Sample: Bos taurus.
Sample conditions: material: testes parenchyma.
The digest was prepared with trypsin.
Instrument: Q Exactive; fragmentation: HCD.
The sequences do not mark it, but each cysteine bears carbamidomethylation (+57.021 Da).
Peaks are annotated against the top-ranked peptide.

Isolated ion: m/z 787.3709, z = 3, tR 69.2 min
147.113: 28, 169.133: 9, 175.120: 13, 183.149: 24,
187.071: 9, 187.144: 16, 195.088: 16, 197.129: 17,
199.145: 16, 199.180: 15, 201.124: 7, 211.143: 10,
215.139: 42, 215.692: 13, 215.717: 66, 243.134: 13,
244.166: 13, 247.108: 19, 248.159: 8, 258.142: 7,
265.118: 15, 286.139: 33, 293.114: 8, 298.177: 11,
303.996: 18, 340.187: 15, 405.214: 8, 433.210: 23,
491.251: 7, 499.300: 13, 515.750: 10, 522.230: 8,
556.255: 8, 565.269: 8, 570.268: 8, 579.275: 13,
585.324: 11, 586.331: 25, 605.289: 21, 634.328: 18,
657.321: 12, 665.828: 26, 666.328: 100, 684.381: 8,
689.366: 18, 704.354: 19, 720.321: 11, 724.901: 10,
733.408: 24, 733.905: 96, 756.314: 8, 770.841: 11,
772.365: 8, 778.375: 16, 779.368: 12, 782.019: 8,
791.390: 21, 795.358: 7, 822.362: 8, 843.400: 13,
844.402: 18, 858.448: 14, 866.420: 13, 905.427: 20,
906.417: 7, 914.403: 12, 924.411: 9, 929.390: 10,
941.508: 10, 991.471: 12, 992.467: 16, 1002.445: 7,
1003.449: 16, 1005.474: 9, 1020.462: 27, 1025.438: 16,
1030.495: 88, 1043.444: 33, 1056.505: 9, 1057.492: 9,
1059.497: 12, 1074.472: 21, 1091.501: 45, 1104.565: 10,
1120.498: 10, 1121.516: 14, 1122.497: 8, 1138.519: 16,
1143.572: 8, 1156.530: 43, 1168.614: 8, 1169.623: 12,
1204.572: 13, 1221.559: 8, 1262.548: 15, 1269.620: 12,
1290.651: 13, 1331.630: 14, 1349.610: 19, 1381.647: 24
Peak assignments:
y1: 147.113
a2: 215.139
b2: 243.134
y2: 248.159
y4: 491.251
b9 2+: 522.230
y5: 605.289
y6: 704.354
y14-NH3 2+: 772.365
y7: 791.390
y8: 905.427
b8: 929.390
y9-H2O: 1002.445
y9-NH3: 1003.449
y9: 1020.462
b9-H2O: 1025.438
b9: 1043.444
y19 2+: 1059.497
y10-NH3: 1074.472
y10: 1091.501
b10-H2O: 1138.519
b10: 1156.530
y11: 1204.572
b11: 1269.620
ID: ELTDGHFENILADNSVNDQTK
Reliability: 0.99
Calculated mass: 2359.0928 Da
Error: -0.8 ppm
Bonds covered: 13 of 20
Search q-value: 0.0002
Protein: Serpin B5 (SERPINB5, A0A3Q1NF64)